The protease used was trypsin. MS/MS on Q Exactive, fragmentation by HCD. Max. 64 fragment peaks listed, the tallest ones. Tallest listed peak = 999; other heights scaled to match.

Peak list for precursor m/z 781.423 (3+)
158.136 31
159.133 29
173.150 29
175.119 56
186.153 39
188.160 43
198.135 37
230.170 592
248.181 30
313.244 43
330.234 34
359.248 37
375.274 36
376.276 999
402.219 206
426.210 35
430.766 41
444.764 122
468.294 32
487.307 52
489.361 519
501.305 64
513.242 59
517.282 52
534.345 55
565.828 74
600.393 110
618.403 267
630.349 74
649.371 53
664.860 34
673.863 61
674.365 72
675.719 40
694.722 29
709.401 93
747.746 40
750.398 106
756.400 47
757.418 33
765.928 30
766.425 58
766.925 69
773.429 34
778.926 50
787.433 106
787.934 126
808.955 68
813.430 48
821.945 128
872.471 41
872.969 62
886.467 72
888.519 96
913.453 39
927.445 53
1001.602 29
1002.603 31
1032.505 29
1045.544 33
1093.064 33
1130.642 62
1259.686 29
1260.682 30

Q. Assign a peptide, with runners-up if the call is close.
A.
1) [TMT6plex]-GDK[TMT6plex]EIEESARC[Trioxidation]EIK[TMT6plex]	fairly confident

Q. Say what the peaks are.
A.
  230.170 tag ion
  359.248 y1-NH3
  376.276 y1
  402.219 b2
  444.764 b4 2+
  487.307 int(K[TMT6plex]E)
  489.361 y2
  501.305 b5 2+
  565.828 b6 2+
  600.393 y3-H2O
  618.403 y3
  630.349 b7 2+
  664.860 b8-H2O 2+
  673.863 b8 2+
  674.365 b8 2+ 13C
  778.926 b10-NH3 2+
  787.433 b10 2+
  787.934 b10 2+ 13C
  888.519 b4
  927.445 b12 2+
  1001.602 b5
  1002.603 b5 13C
  1130.642 b6
  1259.686 b7
  1260.682 b7 13C